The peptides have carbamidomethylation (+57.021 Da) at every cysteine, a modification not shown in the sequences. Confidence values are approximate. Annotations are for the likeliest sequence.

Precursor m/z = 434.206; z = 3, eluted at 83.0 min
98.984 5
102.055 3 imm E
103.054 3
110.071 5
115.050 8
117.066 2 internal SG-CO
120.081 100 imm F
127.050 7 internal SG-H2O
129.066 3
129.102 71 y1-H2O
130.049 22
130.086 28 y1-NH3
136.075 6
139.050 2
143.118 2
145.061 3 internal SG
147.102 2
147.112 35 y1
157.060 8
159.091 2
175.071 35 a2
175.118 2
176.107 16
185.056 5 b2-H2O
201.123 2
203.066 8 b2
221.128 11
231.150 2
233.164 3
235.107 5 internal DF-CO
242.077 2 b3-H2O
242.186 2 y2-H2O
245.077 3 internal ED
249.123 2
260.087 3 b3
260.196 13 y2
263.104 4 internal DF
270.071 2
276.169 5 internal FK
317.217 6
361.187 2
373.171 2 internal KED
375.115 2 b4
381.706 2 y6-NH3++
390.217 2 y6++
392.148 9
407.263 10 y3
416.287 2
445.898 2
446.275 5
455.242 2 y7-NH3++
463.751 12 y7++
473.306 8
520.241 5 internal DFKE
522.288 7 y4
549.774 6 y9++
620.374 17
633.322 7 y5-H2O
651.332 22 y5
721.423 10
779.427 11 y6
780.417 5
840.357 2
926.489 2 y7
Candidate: DSGDFKEDFLK - very high, 99%
Modifications: none
Molecular formula: C58H85N13O21
Cleavages seen: 9 of 10
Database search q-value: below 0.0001
Protein: Uncharacterized protein (MEDL_5311, A0A8S3Q418)
Protein's organism: Mytilus edulis
Neutral mass: 1299.596 Da
Order not shown by the fragments: D1-S2
Likely also present: FTFGVGIK (2+), giving b2 249.123 | y3 317.217 | y4 416.287 | y5 473.306 | y6 620.374 | y7 721.423

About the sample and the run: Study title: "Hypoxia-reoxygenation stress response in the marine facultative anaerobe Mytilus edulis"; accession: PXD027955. The sample derives from Mytilus edulis. Sample details: material: digestive gland mitochondria; extract: phosphoprotein enrichment; treatment: hypoxia-reoxygenation (10 min anoxia, 15 min reoxygenation). The digest was prepared with trypsin. Mass spectrometer: Q Exactive.